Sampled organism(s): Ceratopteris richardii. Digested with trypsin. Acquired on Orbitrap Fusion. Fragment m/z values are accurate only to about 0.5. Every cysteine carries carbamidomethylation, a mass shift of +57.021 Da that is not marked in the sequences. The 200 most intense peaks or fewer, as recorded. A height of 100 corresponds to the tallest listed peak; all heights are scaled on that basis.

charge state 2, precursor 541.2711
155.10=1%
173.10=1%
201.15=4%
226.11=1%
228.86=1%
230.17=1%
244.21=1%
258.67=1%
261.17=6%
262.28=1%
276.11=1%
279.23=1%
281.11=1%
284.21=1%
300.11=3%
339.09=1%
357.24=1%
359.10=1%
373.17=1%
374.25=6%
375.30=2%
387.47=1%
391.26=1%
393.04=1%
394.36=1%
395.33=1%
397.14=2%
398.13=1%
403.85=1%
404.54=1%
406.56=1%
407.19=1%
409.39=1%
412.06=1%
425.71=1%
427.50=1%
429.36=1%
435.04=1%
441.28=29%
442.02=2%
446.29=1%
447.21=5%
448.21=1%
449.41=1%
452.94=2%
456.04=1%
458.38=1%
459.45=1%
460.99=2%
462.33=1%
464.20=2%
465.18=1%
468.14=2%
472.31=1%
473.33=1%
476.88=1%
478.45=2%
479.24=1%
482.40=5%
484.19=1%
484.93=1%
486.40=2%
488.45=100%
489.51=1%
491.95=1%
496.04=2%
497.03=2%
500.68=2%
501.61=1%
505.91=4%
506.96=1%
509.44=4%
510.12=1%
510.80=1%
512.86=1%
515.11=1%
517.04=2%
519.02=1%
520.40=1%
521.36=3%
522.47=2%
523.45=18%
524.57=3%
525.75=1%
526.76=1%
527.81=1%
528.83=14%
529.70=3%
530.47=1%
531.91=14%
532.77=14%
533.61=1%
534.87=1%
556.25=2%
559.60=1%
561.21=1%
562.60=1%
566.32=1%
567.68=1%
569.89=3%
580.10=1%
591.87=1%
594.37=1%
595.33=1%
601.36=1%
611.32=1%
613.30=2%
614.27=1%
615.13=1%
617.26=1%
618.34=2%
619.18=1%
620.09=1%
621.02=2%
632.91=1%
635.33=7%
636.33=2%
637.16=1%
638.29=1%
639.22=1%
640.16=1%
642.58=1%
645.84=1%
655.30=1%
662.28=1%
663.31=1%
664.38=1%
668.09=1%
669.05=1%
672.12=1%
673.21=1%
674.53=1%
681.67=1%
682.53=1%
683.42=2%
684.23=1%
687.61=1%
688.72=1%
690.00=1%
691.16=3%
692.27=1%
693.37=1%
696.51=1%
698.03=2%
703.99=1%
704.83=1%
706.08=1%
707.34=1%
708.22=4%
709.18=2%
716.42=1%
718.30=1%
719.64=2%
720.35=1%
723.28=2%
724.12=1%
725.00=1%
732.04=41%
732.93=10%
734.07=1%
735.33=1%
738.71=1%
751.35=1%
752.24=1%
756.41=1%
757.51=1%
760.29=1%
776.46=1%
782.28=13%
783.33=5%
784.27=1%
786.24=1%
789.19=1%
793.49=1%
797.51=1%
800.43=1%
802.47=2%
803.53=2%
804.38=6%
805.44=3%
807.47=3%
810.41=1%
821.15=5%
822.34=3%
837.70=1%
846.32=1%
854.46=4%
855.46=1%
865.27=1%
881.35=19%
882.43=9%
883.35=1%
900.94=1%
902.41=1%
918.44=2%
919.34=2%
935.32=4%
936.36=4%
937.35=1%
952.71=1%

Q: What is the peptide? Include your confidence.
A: AEVM[+15.9949]NFLNK
Probability: 99%

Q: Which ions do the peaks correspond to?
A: b2 (201.15), b3 (300.11), y3 (374.25), y7^2 (441.28), b4 (447.21), b4 M+1 (448.21), y8^2 (505.91), y4 (521.36), precursor-H2O^2 (531.91), y5-NH3 (618.34), y5 (635.33), y5 M+1 (636.33), b6-NH3 (691.16), b6-NH3 M+1 (692.27), b6 (708.22), b6 M+1 (709.18), y6 (782.28), y6 M+1 (783.33), b7-NH3 (804.38), b7-NH3 M+1 (805.44), b7 (821.15), b7 M+1 (822.34), y7 (881.35), y7 M+1 (882.43), b8-NH3 (918.44), b8 (935.32)